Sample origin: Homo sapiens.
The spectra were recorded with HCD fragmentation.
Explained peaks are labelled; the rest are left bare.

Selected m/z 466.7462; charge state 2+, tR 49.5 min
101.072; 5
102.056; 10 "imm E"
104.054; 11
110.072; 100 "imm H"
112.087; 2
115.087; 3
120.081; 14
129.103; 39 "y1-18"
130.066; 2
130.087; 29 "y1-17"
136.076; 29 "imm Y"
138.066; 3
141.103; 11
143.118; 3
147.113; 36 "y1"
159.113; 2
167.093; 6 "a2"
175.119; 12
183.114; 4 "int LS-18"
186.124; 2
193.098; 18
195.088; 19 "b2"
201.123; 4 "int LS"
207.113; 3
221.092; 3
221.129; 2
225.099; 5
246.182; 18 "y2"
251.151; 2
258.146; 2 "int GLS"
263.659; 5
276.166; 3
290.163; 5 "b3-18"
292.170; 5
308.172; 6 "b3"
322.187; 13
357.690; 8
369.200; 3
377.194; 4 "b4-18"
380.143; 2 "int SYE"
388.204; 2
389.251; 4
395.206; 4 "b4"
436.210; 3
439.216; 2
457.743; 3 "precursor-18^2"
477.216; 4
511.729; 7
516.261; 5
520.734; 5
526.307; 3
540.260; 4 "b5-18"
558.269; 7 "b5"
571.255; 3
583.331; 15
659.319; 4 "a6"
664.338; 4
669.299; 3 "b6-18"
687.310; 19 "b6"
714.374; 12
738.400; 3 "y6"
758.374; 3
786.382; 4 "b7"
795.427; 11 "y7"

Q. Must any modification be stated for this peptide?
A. Nope.

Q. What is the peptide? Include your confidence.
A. HGLSYEVK
Estimated probability: 99%
Alternative assignments: none

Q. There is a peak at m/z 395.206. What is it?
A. Peak m/z 395.206 -> b4: the first 4 residues (HGLS), charge 1+.

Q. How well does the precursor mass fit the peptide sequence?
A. Calculated m/z 466.7454 implies an error of +1.6 ppm.

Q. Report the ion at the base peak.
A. m/z 110.072 corresponds to imm H, i.e. the immonium ion of histidine.